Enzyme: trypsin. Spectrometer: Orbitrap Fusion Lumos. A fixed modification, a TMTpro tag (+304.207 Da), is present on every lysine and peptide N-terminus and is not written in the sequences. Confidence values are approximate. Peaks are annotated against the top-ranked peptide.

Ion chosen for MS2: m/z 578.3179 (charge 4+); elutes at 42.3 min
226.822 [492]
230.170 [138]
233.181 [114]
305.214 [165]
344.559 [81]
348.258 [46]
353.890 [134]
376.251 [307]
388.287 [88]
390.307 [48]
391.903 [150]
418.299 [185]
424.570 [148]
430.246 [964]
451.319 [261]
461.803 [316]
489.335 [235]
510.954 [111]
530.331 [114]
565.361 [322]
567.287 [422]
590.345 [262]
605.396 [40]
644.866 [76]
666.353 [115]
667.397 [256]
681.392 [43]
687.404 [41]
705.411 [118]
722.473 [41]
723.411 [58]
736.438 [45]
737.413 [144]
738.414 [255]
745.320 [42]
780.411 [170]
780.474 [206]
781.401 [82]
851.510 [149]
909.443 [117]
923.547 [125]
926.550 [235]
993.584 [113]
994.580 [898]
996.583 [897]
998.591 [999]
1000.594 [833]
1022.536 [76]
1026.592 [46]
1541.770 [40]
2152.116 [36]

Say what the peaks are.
{"y5": 567.287, "y6": 666.353, "y8": 909.443, "y9": 1022.536, "b1": 376.251, "b4++": 461.803, "b5++": 530.331, "b5+++": 353.890, "b6+++": 391.903, "b7++": 644.866, "b7+++": 430.246, "b9+++": 510.954, "a1": 348.258, "tag ion": 305.214}

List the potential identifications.
AGGKHNDLENVGYTAR
How sure: 0.99

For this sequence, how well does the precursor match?
Calc. m/z 578.3166, error +2.2 ppm.